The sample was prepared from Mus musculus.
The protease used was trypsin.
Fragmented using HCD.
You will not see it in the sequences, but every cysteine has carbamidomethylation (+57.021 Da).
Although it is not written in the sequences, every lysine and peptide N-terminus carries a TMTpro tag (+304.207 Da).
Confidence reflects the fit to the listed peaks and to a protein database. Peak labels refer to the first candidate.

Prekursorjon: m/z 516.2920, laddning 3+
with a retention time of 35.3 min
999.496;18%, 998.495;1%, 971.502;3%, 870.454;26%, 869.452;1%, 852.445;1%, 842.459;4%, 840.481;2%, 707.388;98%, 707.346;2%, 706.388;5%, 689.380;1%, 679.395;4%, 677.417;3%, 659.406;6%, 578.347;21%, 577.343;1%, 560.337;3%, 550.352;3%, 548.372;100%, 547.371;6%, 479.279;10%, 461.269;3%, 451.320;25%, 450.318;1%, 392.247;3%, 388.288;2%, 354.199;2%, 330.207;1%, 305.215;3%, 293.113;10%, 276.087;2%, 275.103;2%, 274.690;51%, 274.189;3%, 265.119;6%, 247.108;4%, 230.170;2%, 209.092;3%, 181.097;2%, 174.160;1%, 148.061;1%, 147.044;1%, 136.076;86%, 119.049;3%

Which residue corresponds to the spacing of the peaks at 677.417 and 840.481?
The gap comes to 163.064. The residue that fits is tyrosine (Y), residue mass 163.063.

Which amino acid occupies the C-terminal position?
Lysine [K].

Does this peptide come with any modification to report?
None to report.

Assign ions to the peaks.
ion	m/z
y1	451.320
y2	548.372
y2^2	274.690
y3	677.417
y4	840.481
b1	392.247
b2	479.279
b3	578.347
b4	707.388
b5	870.454
b6	999.496
y3-H2O	659.406
y3-H2O^2	330.207
b2-H2O	461.269
b3-H2O	560.337
b4-H2O	689.380
b5-H2O	852.445
a3	550.352
a4	679.395
a5	842.459
a6	971.502
int EY-CO	265.119
int EY-H2O	275.103
int EY	293.113
immonium Y	136.076
tag ion	305.215

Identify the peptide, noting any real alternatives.
SSVEYEPK (very high)